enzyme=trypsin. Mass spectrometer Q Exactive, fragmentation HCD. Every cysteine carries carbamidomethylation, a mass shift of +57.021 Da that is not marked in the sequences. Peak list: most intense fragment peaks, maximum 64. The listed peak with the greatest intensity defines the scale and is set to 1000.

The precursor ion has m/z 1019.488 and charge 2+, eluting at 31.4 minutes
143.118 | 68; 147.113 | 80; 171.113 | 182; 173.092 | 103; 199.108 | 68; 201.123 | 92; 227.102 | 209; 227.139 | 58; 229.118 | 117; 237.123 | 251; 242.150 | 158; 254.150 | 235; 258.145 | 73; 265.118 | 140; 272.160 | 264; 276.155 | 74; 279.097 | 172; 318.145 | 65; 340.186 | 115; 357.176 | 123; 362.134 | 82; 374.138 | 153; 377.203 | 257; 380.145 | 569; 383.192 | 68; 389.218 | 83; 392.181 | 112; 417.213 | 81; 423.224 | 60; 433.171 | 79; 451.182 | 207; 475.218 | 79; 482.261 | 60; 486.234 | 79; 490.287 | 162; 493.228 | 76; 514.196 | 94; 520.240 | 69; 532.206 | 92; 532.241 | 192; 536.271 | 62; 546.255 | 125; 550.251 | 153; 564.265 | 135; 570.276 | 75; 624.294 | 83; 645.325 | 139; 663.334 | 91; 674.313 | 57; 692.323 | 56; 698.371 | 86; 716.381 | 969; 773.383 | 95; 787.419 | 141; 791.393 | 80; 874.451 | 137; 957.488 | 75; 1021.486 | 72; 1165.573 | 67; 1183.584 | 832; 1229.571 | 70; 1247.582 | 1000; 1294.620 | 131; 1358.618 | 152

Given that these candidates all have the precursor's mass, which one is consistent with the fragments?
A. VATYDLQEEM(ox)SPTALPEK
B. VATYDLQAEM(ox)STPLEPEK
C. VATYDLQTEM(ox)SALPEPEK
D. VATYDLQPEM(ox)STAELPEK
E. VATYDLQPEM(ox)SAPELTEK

Option E. b and y ions matched in the spectrum: 9 for A, 9 for B, 10 for C, 12 for D and 15 for E.

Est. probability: 0.99
Peak assignments:
143.12 a2
147.11 y1
171.11 b2
173.09 int(AT)
199.11 int(PE-CO)
201.12 int(DL-CO)
227.10 int(PE)
229.12 int(DL)
237.12 int(TY-CO)
242.15 int(LQ)
254.15 b3-H2O
258.15 y2-H2O
265.12 int(TY)
272.16 b3
276.16 y2
279.10 int(YD)
340.19 int(PEL)
357.18 int(DLQ)
362.13 int(TYD-H2O)
374.14 int(PEM(ox))
377.20 y3
380.15 int(TYD)
392.18 int(YDL)
417.21 b4-H2O
451.18 int(ATYD)
490.29 y4
493.23 int(TYDL)
520.24 int(YDLQ)
532.21 int(PEM(ox)SA)
532.24 b5-H2O
550.25 b5
570.28 int(PELTE)
624.29 y11^2+
645.33 b6-H2O
663.33 b6
698.37 y6-H2O
716.38 y6
773.38 b7-H2O
787.42 y7
791.39 b7
874.45 y8
957.49 y9-CH4SO
1021.49 y9
1183.58 y11-CH4SO
1229.57 y11-H2O
1247.58 y11
1358.62 y12-NH3